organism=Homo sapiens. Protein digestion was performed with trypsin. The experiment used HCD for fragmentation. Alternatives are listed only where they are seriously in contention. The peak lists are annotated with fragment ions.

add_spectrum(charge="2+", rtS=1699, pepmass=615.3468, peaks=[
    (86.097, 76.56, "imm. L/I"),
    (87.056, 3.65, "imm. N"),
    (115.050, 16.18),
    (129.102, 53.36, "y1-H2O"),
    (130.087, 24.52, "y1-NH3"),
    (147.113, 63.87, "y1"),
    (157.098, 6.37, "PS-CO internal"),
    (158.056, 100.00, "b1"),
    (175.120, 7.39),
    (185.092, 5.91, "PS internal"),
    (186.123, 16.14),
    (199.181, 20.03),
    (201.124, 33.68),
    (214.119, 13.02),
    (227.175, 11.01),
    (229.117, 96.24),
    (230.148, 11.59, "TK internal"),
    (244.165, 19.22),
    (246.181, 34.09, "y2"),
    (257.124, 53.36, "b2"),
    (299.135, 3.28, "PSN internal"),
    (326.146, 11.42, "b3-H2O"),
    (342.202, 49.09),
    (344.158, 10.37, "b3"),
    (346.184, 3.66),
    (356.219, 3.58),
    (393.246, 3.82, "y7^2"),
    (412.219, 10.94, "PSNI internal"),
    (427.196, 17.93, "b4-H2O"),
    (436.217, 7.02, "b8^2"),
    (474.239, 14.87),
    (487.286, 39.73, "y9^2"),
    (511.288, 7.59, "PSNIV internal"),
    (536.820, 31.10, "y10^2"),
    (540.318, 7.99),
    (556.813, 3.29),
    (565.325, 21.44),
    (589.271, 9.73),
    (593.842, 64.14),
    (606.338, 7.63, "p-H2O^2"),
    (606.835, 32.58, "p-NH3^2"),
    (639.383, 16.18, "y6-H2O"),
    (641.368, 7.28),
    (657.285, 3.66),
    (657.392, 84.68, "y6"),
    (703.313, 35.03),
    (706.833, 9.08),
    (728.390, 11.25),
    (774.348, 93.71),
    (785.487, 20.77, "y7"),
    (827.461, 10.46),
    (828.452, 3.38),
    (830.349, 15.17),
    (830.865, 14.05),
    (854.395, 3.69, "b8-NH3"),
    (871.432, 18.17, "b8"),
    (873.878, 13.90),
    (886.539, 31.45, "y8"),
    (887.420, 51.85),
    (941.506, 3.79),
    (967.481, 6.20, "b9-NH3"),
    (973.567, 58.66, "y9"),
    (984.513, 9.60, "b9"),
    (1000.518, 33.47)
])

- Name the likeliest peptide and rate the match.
  [Carbamyl]-NVSTKPSNIVK (confidence 0.99)

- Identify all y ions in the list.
  y1, y2, y6, y7, y8, y9 and y10.

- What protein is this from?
  E3 ubiquitin-protein ligase RBBP6 (RBBP6, Q7Z6E9), residues 1351 to 1361.

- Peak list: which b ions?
  b1, b2, b3, b8 and b9.